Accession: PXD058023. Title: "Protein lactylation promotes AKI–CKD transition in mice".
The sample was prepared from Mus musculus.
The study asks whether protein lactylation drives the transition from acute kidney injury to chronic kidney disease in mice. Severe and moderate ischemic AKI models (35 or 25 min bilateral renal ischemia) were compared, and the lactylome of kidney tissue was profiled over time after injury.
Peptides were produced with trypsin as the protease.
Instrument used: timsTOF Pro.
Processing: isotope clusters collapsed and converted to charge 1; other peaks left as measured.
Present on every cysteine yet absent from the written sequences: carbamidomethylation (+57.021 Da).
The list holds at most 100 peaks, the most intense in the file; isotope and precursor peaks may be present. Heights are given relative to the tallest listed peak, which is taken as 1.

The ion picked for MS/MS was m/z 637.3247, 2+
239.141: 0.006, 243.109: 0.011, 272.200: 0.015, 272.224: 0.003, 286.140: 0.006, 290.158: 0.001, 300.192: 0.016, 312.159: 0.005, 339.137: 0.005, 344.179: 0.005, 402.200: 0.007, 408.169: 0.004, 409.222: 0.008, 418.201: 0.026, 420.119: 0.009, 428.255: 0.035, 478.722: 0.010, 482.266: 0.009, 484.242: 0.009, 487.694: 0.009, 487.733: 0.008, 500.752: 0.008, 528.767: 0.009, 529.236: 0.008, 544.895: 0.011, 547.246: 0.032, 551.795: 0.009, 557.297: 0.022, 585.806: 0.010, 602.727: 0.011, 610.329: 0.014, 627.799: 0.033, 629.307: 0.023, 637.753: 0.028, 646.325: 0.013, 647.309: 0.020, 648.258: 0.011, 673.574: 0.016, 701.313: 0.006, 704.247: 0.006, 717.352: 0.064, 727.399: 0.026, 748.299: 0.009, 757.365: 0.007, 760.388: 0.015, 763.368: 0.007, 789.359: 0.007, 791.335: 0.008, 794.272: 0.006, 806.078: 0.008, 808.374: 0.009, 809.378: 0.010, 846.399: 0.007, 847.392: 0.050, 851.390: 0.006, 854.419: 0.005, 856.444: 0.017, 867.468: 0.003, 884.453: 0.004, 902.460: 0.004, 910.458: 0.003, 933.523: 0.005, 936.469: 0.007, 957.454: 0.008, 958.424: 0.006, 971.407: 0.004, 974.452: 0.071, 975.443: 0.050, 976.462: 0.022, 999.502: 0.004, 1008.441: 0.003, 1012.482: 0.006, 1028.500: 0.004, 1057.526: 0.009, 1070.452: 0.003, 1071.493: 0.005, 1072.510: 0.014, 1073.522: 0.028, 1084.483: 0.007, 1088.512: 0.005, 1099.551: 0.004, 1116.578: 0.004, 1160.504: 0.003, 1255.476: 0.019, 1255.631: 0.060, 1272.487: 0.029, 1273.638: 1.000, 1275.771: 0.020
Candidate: K(lac)VQEAVEENR (0.90)
Mods: lactylation on K1
Elemental formula: C52H88N16O21
Theoretical neutral mass: 1272.6310 Da
Share of listed intensity explained: 64%
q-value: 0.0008
Protein: Glycerol kinase (Gk, Q64516)
Location: 163-172
Species: Mus musculus
Measured neutral mass: 1272.635 Da
Labelled peaks:
| m/z | ion |
|---|---|
| 272.200 | a2 |
| 300.192 | b2 |
| 418.201 | y3 |
| 428.255 | b3 |
| 478.722 | y8-H2O^2+ |
| 484.242 | b8-H2O^2+ |
| 487.733 | y8^2+ |
| 529.236 | y4-H2O |
| 547.246 | y4 |
| 557.297 | b4 |
| 717.352 | y6 |
| 727.399 | b6 |
| 846.399 | y7 |
| 856.444 | b7 |
| 974.452 | y8 |
| 1073.522 | y9 |
| 1273.638 | p |